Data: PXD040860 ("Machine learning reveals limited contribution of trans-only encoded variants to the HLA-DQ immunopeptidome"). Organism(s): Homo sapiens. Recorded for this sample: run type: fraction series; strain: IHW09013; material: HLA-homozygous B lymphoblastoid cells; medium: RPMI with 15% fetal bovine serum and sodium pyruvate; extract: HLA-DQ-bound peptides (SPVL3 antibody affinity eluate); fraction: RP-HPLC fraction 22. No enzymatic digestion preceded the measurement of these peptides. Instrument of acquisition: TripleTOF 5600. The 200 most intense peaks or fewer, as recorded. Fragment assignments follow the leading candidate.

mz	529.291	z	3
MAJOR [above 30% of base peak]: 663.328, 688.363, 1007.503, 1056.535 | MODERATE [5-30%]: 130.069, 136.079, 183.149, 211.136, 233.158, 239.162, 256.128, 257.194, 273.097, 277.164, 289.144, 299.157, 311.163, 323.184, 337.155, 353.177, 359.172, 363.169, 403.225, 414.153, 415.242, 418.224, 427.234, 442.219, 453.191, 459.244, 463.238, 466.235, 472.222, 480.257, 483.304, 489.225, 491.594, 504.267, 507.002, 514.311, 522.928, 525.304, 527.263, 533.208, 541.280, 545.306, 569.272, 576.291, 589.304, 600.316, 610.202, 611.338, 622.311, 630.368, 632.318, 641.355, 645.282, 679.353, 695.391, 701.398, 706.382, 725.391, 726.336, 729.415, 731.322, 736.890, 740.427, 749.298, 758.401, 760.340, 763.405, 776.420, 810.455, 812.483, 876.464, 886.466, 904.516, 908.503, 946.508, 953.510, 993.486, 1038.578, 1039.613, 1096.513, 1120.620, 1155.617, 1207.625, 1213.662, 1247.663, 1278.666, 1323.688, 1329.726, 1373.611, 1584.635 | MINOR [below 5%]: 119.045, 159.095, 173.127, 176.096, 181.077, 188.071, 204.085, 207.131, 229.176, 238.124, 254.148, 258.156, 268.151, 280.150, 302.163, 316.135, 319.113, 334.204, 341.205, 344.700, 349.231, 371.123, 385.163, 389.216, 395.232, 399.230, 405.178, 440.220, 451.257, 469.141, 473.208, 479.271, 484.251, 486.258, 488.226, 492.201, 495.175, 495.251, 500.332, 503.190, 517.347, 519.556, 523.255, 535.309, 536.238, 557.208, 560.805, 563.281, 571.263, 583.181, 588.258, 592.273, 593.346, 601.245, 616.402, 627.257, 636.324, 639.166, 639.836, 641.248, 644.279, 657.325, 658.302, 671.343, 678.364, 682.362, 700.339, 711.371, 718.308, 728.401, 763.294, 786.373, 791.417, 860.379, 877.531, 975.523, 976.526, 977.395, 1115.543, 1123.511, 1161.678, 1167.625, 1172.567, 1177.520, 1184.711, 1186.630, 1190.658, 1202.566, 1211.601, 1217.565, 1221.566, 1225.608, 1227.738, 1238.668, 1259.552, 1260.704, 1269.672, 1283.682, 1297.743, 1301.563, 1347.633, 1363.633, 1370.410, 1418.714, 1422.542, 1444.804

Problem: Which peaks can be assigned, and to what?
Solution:
418.224 → y3
576.291 → y5
663.328 → y6
776.420 → y7
904.516 → y8
1007.503 → y9
504.267 → y9^2+
1120.620 → y10
560.805 → y10^2+
1207.625 → y11
1278.666 → y12
639.836 → y12^2+
688.363 → y13^2+
459.244 → y13^3+
736.890 → y14^2+
491.594 → y14^3+
211.136 → b2
682.362 → b7
810.455 → b8
472.222 → y4-NH3
758.401 → y7-H2O
886.466 → y8-H2O
495.251 → y9-H2O^2+
1260.704 → y12-H2O
679.353 → y13-H2O^2+
728.401 → y14-NH3^2+
183.149 → a2
238.124 → int PAS-H2O
256.128 → int PAS
353.177 → int PPAS
569.272 → int PPASLC
600.316 → int PASLCK
159.095 → imm W

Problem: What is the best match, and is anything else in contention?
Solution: LPPASLCKLSSARWG [99%]